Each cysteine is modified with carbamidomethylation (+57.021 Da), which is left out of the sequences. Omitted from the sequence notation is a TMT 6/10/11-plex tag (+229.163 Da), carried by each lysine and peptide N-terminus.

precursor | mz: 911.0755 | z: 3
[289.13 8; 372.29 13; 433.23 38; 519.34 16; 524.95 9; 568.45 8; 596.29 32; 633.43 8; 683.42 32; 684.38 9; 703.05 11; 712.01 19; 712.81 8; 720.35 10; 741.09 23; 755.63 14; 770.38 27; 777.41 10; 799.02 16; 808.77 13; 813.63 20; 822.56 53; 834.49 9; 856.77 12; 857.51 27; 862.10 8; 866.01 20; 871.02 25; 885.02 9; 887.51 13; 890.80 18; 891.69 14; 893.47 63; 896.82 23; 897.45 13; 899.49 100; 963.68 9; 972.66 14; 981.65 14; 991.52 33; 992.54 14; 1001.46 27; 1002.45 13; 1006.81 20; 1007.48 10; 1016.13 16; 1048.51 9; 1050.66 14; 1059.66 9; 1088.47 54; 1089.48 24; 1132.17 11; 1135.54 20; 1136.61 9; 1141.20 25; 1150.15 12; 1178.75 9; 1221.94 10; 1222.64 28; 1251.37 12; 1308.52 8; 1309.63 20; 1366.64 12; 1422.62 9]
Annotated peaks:
| m/z | ion |
|---|---|
| 289.13 | y3 +GGR |
| 433.23 | y5 +GS |
| 596.29 | y6 +Y |
| 770.38 | y8 +SS |
| 1001.46 | y11 +SGS |
| 1088.47 | y12 +S |
| 1308.52 | y14 +GY |
| 1422.62 | y16 +GG |
| 712.01 | y16^2 |
| 755.63 | y17^2 +S |
| 799.02 | y18^2 +S |
| 871.02 | y20^2 +GS |
| 372.29 | b2 +AA |
| 519.34 | b3 +F |
| 633.43 | b5 +GG |
| 720.35 | b6 +S |
| 777.41 | b7 +G |
| 834.49 | b8 +G |
| 991.52 | b9 +R[Deamidated] |
| 1048.51 | b10 +G |
| 524.95 | b10^2 |
| 1135.54 | b11 +S |
| 568.45 | b11^2 |
| 1222.64 | b12 +S |
| 1309.63 | b13 +S |
| 1366.64 | b14 +G |
| 741.09 | b16^2 +GG |
| 822.56 | b17^2 +Y |
| 866.01 | b18^2 +S |
| 981.65 | b21^2 +SGS |
| 1150.15 | b24^2 +SSY |
| 1178.75 | b25^2 +G |
| 1221.94 | b26^2 +S |
| 862.10 | y20-H2O^2 |
| 813.63 | b17-H2O^2 |
| 972.66 | b21-H2O^2 |
| 1016.13 | b22-H2O^2 |
| 1059.66 | b23-H2O^2 |
| 1141.20 | b24-H2O^2 |
| 683.42 | y7 or y15^2 |
| 992.54 | b9 M+1 |
| 1002.45 | y11 M+1 |
| 1089.48 | y12 M+1 |
| 1136.61 | b11 M+1 |
Leading candidate: AAFGGSGGR[Deamidated]GSSSGGGYSSGSSSYGSGGR
ID confidence: 90%
Molecular formula: C107[13C]4H168N35[15N]O45
Calculated mass: 2730.2069 Da
Error: -0.8 ppm
Share of listed intensity explained: 66%
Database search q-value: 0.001
Organism: Homo sapiens
Neutral mass: 2730.205 Da

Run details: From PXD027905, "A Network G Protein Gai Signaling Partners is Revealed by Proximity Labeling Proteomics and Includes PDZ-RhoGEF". The sample was taken from Homo sapiens. The enzyme used for digestion was trypsin. Instrument: Orbitrap Fusion; fragmentation: CID. The fragment scans are low resolution (about ±0.5 m/z).